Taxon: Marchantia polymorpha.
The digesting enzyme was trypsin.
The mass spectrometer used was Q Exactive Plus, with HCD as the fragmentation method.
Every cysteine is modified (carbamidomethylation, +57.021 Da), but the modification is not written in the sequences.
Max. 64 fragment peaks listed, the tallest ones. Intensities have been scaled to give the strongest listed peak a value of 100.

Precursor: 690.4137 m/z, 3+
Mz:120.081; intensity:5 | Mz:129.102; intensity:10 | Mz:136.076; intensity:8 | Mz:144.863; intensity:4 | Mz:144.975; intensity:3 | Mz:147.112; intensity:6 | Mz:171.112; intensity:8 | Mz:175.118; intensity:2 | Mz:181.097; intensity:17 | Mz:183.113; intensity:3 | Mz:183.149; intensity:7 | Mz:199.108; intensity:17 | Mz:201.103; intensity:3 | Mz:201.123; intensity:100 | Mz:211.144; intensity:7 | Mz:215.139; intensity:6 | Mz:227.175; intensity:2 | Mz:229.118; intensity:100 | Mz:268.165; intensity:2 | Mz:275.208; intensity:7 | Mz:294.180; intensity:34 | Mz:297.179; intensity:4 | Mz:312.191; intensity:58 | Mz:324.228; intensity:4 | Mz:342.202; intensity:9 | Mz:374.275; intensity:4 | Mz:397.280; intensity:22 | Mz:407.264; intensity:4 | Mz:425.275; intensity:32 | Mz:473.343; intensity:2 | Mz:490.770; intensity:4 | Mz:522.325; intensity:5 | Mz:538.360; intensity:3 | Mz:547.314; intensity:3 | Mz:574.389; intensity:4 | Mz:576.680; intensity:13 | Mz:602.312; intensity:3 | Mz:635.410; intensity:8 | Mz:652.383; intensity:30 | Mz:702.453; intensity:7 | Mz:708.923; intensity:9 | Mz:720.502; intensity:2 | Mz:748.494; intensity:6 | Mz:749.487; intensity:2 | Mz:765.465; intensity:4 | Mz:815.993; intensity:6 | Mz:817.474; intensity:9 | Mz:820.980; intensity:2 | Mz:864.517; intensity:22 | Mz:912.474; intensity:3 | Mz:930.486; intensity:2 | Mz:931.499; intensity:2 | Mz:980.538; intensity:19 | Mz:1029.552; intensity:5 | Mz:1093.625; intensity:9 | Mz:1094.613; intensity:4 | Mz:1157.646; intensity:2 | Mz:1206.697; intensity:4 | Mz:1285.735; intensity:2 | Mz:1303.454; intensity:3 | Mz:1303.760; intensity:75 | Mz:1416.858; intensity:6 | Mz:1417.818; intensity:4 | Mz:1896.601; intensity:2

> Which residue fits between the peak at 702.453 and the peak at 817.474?
The step is 115.021; aspartate (D) has residue mass 115.027 and matches it.

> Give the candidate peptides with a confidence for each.
DLLPTLLPLLYDQTVVKK
Reliability: 99%

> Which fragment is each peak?
129.102 y1-H2O+ | 136.076 immonium Y | 147.112 y1+ | 171.112 int PT-CO | 181.097 int PT-H2O | 183.149 int LP-CO | 199.108 int PT | 201.123 a2+ | 211.144 int LP | 215.139 int TL | 227.175 int LL | 229.118 b2+ | 275.208 y2+ | 294.180 int LPT-H2O | 312.191 int LPT | 324.228 int LLP | 342.202 b3+ | 374.275 y3+ | 425.275 int LLPT | 473.343 y4+ | 490.770 y8++ | 522.325 int PTLLP | 547.314 y9++ | 574.389 y5+ | 576.680 y15+++ | 602.312 int PLLYD | 635.410 int PTLLPL | 652.383 y11++ | 702.453 y6+ | 708.923 y12++ | 765.465 y13++ | 815.993 y14++ | 817.474 y7+ | 864.517 y15++ | 980.538 y8+ | 1093.625 y9+ | 1206.697 y10+ | 1285.735 y11-H2O+ | 1303.760 y11+ | 1416.858 y12+